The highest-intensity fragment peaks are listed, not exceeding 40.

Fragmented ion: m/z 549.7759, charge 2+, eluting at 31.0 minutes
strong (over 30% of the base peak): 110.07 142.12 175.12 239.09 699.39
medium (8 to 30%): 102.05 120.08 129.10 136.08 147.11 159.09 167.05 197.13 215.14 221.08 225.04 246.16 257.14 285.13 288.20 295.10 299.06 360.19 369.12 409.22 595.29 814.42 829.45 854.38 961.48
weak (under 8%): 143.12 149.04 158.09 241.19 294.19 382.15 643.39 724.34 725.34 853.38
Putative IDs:
1. HFDGPWIAR | 0.99
Molecular formula: C52H71N15O12
Cleavages seen: 5 of 8
Peak annotations: [(175.12, "y1"), (246.16, "y2"), (699.39, "y6"), (814.42, "y7"), (961.48, "y8"), (285.13, "b2"), (158.09, "y1-NH3"), (382.15, "b3-H2O"), (257.14, "a2"), (110.07, "imm H"), (120.08, "imm F"), (159.09, "imm W")]

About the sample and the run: Sample organism: Homo sapiens. Experimental condition: run type: fraction series; strain: HCCLM3; material: cells; health: hepatocellular carcinoma; method: Q Exactive, data-dependent LC-MS/MS. Acquired with HCD fragmentation.